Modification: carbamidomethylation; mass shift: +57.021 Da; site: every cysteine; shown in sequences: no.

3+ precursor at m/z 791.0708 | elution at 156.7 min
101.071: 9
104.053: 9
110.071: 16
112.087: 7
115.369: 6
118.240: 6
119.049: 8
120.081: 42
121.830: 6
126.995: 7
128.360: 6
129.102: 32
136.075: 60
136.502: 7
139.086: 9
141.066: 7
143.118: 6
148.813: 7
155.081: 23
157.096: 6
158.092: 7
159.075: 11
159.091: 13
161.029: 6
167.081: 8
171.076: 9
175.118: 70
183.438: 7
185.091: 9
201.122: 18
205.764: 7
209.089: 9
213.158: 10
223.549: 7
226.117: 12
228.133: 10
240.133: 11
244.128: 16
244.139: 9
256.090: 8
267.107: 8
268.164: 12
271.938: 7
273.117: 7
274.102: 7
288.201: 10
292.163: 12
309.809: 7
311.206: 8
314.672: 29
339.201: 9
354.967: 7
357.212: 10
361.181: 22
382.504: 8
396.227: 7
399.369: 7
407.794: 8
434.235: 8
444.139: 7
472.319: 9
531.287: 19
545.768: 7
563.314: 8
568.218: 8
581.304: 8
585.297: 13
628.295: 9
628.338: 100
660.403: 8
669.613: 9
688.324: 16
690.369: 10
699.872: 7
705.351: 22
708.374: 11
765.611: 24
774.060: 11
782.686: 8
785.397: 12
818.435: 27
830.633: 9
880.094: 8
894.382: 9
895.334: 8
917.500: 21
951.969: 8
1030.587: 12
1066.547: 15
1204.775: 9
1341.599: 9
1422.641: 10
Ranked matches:
1) KDLYANIVLSGGTTM(+15.99)YPGIADR [0.90]
Formula: C104H167N27O34S; Calculated mass: 2370.1889 Da; Backbone bonds with an ion: 10 of 21; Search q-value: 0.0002; Taxon: Brugia malayi; Order taken from the database: K1-D2, Y4-N6, S10-Y16, G18-I19, A20-D21
Peak identities: y1 (175.118), y3 (361.181), y5 (531.287), y6 (628.338), y6++ (314.672), y13 (1341.599), b2 (244.128), b3 (357.212), b6 (705.351), b7 (818.435), b8 (917.500), b9 (1030.587), y1-NH3 (158.092), y2-NH3 (273.117), b2-H2O (226.117), b3-H2O (339.201), b6-NH3 (688.324), b14-H2O++ (708.374), precursor-NH3+++ (785.397), internal GT-H2O (141.066), internal PG (155.081), internal GT (159.075), internal LS (201.122), internal IV (213.158), internal NI (228.133), internal PGI (268.164), M immonium (104.053), R-NH3 immonium (112.087), Y immonium (136.075)

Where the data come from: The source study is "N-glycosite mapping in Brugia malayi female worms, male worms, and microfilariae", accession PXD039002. Species sampled: Brugia malayi. The sample: material: whole worms; time: adult male; treatment: PNGase F deglycosylation in 18O water; extract: total tryptic peptides (no enrichment). Proteolysis was carried out with trypsin. MS/MS acquired on Q Exactive.